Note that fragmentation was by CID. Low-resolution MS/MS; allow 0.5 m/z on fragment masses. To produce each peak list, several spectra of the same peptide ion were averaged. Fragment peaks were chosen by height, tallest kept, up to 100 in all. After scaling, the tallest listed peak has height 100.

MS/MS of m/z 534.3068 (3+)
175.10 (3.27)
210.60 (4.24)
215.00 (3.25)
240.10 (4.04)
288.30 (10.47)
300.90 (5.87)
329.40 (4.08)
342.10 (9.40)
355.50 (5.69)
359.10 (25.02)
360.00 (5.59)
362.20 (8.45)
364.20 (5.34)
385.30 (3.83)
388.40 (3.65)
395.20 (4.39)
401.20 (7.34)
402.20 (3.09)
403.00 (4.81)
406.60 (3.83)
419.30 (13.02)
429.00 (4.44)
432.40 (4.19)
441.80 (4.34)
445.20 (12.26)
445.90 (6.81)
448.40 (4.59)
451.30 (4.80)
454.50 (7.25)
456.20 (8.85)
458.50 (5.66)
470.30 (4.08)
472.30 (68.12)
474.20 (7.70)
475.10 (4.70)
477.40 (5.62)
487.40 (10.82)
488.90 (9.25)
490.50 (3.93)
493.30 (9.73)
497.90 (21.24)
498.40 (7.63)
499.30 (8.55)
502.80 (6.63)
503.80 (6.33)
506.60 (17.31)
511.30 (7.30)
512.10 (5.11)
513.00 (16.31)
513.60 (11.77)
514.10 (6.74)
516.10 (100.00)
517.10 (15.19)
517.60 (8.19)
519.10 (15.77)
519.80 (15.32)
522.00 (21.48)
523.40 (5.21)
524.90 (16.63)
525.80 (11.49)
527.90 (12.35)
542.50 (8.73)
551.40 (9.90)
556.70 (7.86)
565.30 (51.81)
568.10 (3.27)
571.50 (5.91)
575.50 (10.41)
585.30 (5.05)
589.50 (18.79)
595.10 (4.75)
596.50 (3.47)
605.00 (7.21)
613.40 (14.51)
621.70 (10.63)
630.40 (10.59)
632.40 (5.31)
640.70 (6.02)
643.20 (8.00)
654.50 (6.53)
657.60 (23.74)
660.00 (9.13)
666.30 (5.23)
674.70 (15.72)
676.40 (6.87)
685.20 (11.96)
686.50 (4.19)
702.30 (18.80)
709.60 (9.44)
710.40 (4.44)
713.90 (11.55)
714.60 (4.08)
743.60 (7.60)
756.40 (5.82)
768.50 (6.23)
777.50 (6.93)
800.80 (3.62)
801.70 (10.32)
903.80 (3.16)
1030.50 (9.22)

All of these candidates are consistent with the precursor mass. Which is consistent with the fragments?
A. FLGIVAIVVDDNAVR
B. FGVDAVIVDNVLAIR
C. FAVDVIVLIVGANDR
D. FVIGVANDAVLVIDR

B, i.e. FGVDAVIVDNVLAIR. In terms of matched b and y ions, the counts are 2 for A, 16 for B, 4 for C and 6 for D.

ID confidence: near certain, 99%
Ions assigned: y1 175.10; y2 288.30; y3 359.10; y3 13C 360.00; b4 419.30; y4 472.30; b10²⁺ 516.10; b11²⁺ 565.30; b12²⁺ 621.70; b13²⁺ 657.60; y6 685.20; b7 702.30; b14²⁺ 713.90; b10 1030.50